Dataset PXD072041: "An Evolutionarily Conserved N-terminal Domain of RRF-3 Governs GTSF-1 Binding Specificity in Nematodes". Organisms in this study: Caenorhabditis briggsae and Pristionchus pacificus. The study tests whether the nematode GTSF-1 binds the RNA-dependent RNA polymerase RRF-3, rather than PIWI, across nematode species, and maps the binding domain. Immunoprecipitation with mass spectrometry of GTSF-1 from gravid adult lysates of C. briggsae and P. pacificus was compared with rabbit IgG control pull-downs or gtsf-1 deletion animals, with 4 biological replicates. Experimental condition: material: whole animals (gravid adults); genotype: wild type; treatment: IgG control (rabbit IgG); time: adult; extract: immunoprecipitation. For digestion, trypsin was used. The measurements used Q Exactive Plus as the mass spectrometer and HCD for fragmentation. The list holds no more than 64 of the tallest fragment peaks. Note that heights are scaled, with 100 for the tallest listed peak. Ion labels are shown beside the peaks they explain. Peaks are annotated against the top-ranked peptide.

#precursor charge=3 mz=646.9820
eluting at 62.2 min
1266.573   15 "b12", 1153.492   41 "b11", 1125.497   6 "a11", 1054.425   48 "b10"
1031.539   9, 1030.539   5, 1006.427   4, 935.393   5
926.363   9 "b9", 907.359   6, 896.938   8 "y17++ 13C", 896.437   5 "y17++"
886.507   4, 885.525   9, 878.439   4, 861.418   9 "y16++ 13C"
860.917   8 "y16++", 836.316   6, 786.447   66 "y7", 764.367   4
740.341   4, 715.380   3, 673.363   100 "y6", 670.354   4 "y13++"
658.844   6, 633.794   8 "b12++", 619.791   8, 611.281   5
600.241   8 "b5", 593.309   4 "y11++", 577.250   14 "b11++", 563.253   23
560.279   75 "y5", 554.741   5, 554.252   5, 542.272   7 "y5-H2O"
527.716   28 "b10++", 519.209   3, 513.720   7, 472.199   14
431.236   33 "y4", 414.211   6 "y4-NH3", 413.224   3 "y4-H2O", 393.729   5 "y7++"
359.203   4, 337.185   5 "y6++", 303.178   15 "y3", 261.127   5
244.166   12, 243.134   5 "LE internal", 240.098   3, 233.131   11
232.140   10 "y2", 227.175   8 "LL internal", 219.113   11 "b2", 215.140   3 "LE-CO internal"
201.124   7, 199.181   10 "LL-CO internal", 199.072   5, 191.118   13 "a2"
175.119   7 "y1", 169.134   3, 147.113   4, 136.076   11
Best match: FADEHPGGDQVLLEQAGR [99%]
Chemical formula: C83H127N25O29
Theoretical neutral mass: 1937.9232 Da
Matched intensity: 74%
Bonds covered: 13 of 17
Protein match: Cytochrome b5 (WBGene00090943, A0A2A6BT67)
Protein positions: 38-55
Organism: Pristionchus pacificus